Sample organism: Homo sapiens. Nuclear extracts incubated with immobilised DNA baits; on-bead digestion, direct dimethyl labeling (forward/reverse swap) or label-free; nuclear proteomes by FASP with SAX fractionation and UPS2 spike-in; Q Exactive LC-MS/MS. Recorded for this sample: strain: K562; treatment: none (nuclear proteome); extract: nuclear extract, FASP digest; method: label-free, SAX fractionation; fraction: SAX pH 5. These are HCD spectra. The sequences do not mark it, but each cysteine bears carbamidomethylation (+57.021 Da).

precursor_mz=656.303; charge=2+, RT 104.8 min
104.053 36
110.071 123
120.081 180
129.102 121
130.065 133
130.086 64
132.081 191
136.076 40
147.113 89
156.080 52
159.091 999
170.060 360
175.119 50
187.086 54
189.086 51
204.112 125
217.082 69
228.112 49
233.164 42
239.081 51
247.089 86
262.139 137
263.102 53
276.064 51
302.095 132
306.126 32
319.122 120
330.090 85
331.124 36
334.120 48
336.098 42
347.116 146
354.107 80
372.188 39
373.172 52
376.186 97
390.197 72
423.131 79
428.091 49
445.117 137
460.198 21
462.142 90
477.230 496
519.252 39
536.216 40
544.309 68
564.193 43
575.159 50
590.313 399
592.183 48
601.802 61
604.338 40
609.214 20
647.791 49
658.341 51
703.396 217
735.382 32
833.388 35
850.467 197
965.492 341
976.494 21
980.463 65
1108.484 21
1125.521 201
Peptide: WCDFIISQDK
Probability: 99%
Other candidates: none
Modified residues: only the fixed ones
Molecular formula: C59H86N14O18S
Intensity explained: 62%
Precursor neutral mass: 1310.591 Da
Residues whose order the peaks leave open: none
Matched peaks:
m/z 120.081: imm(F)
m/z 129.102: y1-18
m/z 130.086: y1-17
m/z 147.113: y1
m/z 159.091: imm(W)
m/z 262.139: y2
m/z 263.102: int DF
m/z 276.064: int CD
m/z 319.122: a2
m/z 331.124: int SQD
m/z 347.116: b2
m/z 372.188: y3-18
m/z 373.172: y3-17
m/z 376.186: int DFI
m/z 390.197: y3
m/z 423.131: int CDF
m/z 460.198: y4-17
m/z 462.142: b3
m/z 477.230: y4
m/z 536.216: int CDFI
m/z 590.313: y5
m/z 609.214: b4
m/z 647.791: parent-17(2+)
m/z 703.396: y6
m/z 850.467: y7
m/z 965.492: y8
m/z 1125.521: y9